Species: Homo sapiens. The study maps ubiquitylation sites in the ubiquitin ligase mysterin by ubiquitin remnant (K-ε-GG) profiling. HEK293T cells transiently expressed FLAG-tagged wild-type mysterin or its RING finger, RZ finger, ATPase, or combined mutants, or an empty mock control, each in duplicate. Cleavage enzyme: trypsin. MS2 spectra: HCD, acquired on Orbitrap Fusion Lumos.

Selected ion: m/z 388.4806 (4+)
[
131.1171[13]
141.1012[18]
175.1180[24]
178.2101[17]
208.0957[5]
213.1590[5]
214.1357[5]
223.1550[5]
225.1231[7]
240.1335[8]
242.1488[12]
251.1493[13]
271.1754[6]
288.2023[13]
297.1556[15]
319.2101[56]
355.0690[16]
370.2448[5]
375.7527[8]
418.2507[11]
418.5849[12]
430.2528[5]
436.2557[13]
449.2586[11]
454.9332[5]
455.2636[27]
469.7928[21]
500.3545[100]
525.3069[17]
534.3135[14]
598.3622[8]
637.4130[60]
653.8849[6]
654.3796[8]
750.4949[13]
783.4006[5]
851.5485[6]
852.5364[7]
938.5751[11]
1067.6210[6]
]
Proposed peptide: IQK[+114.0429]ESTLHLVLR
How sure: 99%
Modified residues: a diglycine remnant of ubiquitin on K3; Elemental formula: C68H119N21O20; Error: -0.5 ppm; Share of listed intensity explained: 66%; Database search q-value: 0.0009; Precursor neutral mass: 1549.893 Da; Cleavage: one end was not made by the enzyme
Fragment ions:
[
131.1171[13] "n/a"
141.1012[18] "n/a"
175.1180[24] "y1+"
178.2101[17] "n/a"
208.0957[5] "n/a"
213.1590[5] "internal LV"
214.1357[5] "n/a"
223.1550[5] "internal LH-CO"
225.1231[7] "b2-NH3+"
240.1335[8] "n/a"
242.1488[12] "b2+"
251.1493[13] "internal LH"
271.1754[6] "y2-NH3+"
288.2023[13] "y2+"
297.1556[15] "n/a"
319.2101[56] "y5++"
355.0690[16] "n/a"
370.2448[5] "y3-NH3+"
375.7527[8] "y6++"
418.2507[11] "n/a"
418.5849[12] "n/a"
430.2528[5] "n/a"
436.2557[13] "n/a"
449.2586[11] "n/a"
454.9332[5] "n/a"
455.2636[27] "n/a"
469.7928[21] "y8++"
500.3545[100] "y4+"
525.3069[17] "y9-H2O++"
534.3135[14] "y9++"
598.3622[8] "n/a"
637.4130[60] "y5+"
653.8849[6] "n/a"
654.3796[8] "n/a"
750.4949[13] "y6+"
783.4006[5] "b6-H2O+"
851.5485[6] "y7+"
852.5364[7] "n/a"
938.5751[11] "y8+"
1067.6210[6] "y9+"
]